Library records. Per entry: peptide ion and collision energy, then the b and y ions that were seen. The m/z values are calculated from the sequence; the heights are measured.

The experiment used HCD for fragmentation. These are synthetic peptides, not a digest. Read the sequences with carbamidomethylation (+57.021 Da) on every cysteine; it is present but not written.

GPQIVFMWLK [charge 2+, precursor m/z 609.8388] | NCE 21
(147.113,0.16) "y1"
(155.081,0.10) "b2"
(260.197,0.10) "y2"
(283.140,0.39) "b3"
(396.224,0.45) "b4"
(446.276,0.17) "y3"
(495.293,0.46) "b5"
(532.802,0.05) "y8++"
(577.317,0.22) "y4"
(581.328,0.13) "y9++"
(642.361,0.13) "b6"
(724.385,0.78) "y5"
(773.401,0.11) "b7"
(823.453,1.00) "y6"
(936.538,0.69) "y7"
(959.481,0.06) "b8"
(1064.596,0.23) "y8"
(1072.565,0.11) "b9"

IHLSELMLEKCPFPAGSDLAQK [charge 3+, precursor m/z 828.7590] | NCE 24
(147.113,0.12) "y1"
(251.150,0.79) "b2"
(275.171,0.07) "y2"
(364.234,0.37) "b3"
(443.735,0.26) "y9++"
(459.293,0.09) "y4"
(565.796,0.16) "y11++"
(580.309,0.10) "b5"
(645.811,0.15) "y12++"
(677.846,0.26) "b11++"
(693.393,0.11) "b6"
(709.858,0.16) "y13++"
(718.373,0.18) "y7"
(726.373,0.09) "b12++"
(774.380,0.12) "y14++"
(789.410,0.14) "y8"
(799.907,0.61) "b13++"
(824.433,0.15) "b7"
(830.922,0.18) "y15++"
(886.463,0.92) "y9"
(896.442,0.25) "y16++"
(937.518,0.12) "b8"
(952.984,0.22) "y17++"
(1017.505,0.11) "y18++"
(1061.021,0.41) "y19++"
(1066.560,0.19) "b9"
(1105.553,0.08) "b20++"
(1117.563,1.00) "y20++"
(1130.584,0.45) "y11"
(1194.655,0.11) "b10"
(1290.615,0.09) "y12"

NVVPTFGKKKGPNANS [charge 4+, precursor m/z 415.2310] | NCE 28
(106.050,1.00) "y1"
(214.119,0.98) "b2"
(220.093,0.05) "y2"
(313.187,0.30) "b3"
(410.240,0.11) "b4"
(422.240,0.46) "b8++"
(449.246,0.57) "y13+++"
(482.268,0.08) "y14+++"
(500.780,0.04) "y10++"
(511.287,0.05) "b5"
(515.291,0.46) "y15+++"
(574.315,0.14) "y11++"
(624.838,0.21) "y12++"
(673.365,0.52) "y13++"
(715.377,0.06) "b7"

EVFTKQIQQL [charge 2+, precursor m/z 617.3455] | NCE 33
(132.102,0.41) "y1"
(229.118,1.00) "b2"
(260.160,0.53) "y2"
(376.187,0.18) "b3"
(388.219,0.09) "y3"
(477.234,0.14) "b4"
(501.303,0.05) "y4"
(551.798,0.05) "b9++"
(605.329,0.15) "b5"
(629.362,0.06) "y5"
(733.388,0.43) "b6"
(757.457,0.39) "y6"
(846.472,0.35) "b7"
(858.504,0.38) "y7"
(974.531,0.19) "b8"
(1005.573,0.46) "y8"

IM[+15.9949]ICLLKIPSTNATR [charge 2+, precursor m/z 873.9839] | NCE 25
(175.119,0.12) "y1"
(261.127,0.11) "b2"
(276.167,0.09) "y2"
(374.211,0.09) "b3"
(534.241,0.14) "b4"
(647.326,0.20) "b5"
(687.382,0.15) "y12++"
(743.924,0.28) "y13++"
(746.379,1.00) "y7"
(760.410,0.13) "b6"
(817.442,0.07) "y14++"
(859.463,0.36) "y8"
(888.505,0.09) "b7"
(987.558,0.37) "y9"
(1001.589,0.42) "b8"
(1100.642,0.21) "y10"
(1213.726,0.07) "y11"
(1373.757,0.09) "y12"
(1486.841,0.06) "y13"

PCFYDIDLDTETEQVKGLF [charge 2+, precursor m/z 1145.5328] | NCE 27
(258.091,0.72) "b2"
(405.159,0.54) "b3"
(464.287,1.00) "y4"
(563.355,0.12) "y5"
(568.222,0.18) "b4"
(683.249,0.99) "b5"
(691.414,0.14) "y6"
(796.333,0.60) "b6"
(911.360,0.49) "b7"
(921.504,0.50) "y8"
(1006.451,0.38) "b17++"
(1024.444,0.18) "b8"
(1062.993,0.68) "b18++"
(1139.471,0.22) "b9"
(1151.594,0.44) "y10"
(1369.562,0.16) "b11"
(1379.705,0.17) "y12"

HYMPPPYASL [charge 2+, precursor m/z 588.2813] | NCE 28
(110.071,0.07) "Imm-H"
(132.102,0.33) "y1"
(219.134,0.72) "y2"
(290.171,0.07) "y3"
(301.130,0.07) "b2"
(313.641,1.00) "b5++"
(362.168,0.70) "b6++"
(432.170,0.23) "b3"
(443.699,0.22) "b7++"
(479.218,0.10) "b8++"
(529.223,0.27) "b4"
(626.276,0.19) "b5"
(723.328,0.05) "b6"
(744.393,0.07) "y7"
(886.392,0.43) "b7"
(957.429,0.36) "b8"

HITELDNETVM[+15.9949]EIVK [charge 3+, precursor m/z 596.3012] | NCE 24
(147.113,0.34) "y1"
(246.181,0.21) "y2"
(251.150,0.17) "b2"
(297.666,0.03) "b5++"
(318.175,0.03) "y5++"
(352.198,0.05) "b3"
(359.265,0.05) "y3"
(367.709,0.17) "y6++"
(412.201,0.09) "b7++"
(418.233,0.22) "y7++"
(476.722,0.36) "b8++"
(481.241,0.29) "b4"
(488.308,0.13) "y4"
(527.246,0.19) "b9++"
(539.776,0.08) "y9++"
(576.780,0.03) "b10++"
(594.325,0.45) "b5"
(635.343,0.69) "y5"
(650.298,0.10) "b11++"
(709.352,0.68) "b6"
(714.819,0.12) "b12++"
(734.412,0.93) "y6"
(823.394,0.49) "b7"
(835.459,1.00) "y7"
(952.437,0.27) "b8"
(964.502,0.15) "y8"
(1053.485,0.08) "b9"
(1152.553,0.04) "b10"

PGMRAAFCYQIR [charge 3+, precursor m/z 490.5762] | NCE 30
(155.081,0.02) "b2"
(175.119,0.09) "y1"
(288.203,0.07) "y2"
(292.652,0.07) "b6++"
(366.187,0.04) "b7++"
(370.181,0.02) "y5++"
(416.262,0.11) "y3"
(446.202,0.02) "b8++"
(579.325,0.24) "y4"
(584.297,0.13) "b6"
(658.324,0.16) "y10++"
(686.834,1.00) "y11++"
(731.366,0.12) "b7"
(739.356,0.18) "y5"
(886.424,0.04) "y6"
(891.396,0.02) "b8"

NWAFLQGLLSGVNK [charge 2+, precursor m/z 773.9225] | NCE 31
(147.113,0.20) "y1"
(261.156,0.23) "y2"
(301.130,1.00) "b2"
(372.167,0.97) "b3"
(417.246,0.18) "y4"
(504.278,0.42) "y5"
(519.235,0.14) "b4"
(617.362,0.23) "y6"
(730.446,0.05) "y7"
(787.467,0.67) "y8"
(915.526,0.46) "y9"
(1028.610,0.51) "y10"
(1175.678,0.73) "y11"
(1246.715,0.68) "y12"

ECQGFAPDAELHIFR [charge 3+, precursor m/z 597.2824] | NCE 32
(175.119,0.05) "y1"
(286.669,0.04) "y4++"
(290.081,0.10) "b2"
(322.187,0.10) "y2"
(343.211,0.03) "y5++"
(407.732,0.01) "y6++"
(418.139,0.01) "b3"
(435.271,0.11) "y3"
(443.251,0.11) "y7++"
(475.161,0.01) "b4"
(500.764,0.08) "y8++"
(549.291,1.00) "y9++"
(572.330,0.23) "y4"
(584.809,0.31) "y10++"
(622.229,0.01) "b5"
(658.343,0.02) "y11++"
(685.414,0.17) "y5"
(686.854,0.04) "y12++"
(693.266,0.01) "b6"
(750.883,0.01) "y13++"
(814.457,0.11) "y6"
(885.494,0.17) "y7"
(1000.521,0.17) "y8"
(1097.574,0.39) "y9"
(1168.611,0.06) "y10"
(1315.679,0.01) "y11"
(1372.701,0.01) "y12"

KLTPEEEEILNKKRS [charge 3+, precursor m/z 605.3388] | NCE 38
(106.050,0.02) "y1"
(242.186,0.24) "b2"
(259.674,0.02) "y4++"
(262.151,0.21) "y2"
(316.696,0.07) "y5++"
(343.234,0.23) "b3"
(373.238,0.14) "y6++"
(390.246,0.35) "y3"
(429.780,0.11) "y7++"
(494.301,0.06) "y8++"
(518.341,0.36) "y4"
(558.822,0.06) "y9++"
(569.329,0.05) "b5"
(623.344,0.18) "y10++"
(632.384,0.96) "y5"
(687.865,0.20) "y11++"
(698.372,0.10) "b6"
(736.391,0.98) "y12++"
(745.468,1.00) "y6"
(786.915,0.27) "y13++"
(827.415,0.12) "b7"
(843.457,0.02) "y14++"
(858.552,0.42) "y7"
(956.457,0.22) "b8"
(987.595,0.34) "y8"
(1069.541,0.07) "b9"
(1116.637,0.27) "y9"
(1245.680,0.28) "y10"
(1374.722,0.19) "y11"
(1471.775,0.06) "y12"